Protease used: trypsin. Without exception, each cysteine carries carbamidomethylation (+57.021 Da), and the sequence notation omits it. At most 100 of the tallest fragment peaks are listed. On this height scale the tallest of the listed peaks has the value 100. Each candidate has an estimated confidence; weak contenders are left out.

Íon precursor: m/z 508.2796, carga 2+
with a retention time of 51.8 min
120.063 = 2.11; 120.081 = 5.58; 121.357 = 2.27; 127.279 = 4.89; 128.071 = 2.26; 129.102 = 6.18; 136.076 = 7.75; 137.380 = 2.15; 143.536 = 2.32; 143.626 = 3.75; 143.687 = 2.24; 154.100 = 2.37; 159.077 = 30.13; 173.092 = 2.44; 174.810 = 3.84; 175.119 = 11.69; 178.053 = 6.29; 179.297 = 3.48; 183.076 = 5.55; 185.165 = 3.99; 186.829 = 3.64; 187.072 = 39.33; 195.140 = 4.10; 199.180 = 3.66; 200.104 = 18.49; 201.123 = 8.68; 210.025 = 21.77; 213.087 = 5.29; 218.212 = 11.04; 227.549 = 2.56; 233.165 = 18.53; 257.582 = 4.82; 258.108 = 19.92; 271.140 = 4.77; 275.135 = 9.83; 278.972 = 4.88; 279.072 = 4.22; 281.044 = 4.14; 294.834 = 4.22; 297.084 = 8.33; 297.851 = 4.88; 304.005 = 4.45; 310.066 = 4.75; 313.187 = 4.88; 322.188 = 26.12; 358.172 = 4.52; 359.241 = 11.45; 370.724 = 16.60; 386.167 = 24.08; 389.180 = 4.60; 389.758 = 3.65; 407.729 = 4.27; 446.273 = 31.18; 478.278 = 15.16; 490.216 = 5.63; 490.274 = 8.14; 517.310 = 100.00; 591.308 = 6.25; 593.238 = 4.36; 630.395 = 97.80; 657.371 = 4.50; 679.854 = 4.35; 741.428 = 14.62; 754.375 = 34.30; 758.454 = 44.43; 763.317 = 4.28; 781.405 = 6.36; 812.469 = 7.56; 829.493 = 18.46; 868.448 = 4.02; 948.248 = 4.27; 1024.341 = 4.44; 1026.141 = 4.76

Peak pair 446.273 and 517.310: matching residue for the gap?
The observed gap, 71.037, agrees with the residue mass of alanine (A), 71.037.

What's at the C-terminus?
R (arginine).

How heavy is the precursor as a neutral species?
Taking the proton mass 1.00728 off the m/z and then multiplying by 2 gives 1014.545 Da.

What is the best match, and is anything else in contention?
DAAQIASALR
Conf.: 99%

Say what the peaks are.
a2 = 159.08; y1 = 175.12; b2 = 187.07; int(AQ) = 200.10; b3 = 258.11; int(AAQ) = 271.14; int(AQI) = 313.19; a4 = 358.17; y3 = 359.24; y7-18(2+) = 370.72; b4 = 386.17; y4 = 446.27; y5 = 517.31; y6 = 630.40; y7-17 = 741.43; y7 = 758.45; y8-17 = 812.47; y8 = 829.49

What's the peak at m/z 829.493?
m/z 829.493 is y8: the last 8 residues (AQIASALR), charge 1+.

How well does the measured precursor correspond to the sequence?
The deviation from the calculated m/z of 508.2802 is -1.1 ppm.

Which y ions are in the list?
y1, y3, y4, y5, y6, y7 and y8.

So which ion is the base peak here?
The ion y5 gives the peak at m/z 517.310; it corresponds to the last 5 residues (ASALR), charge 1+.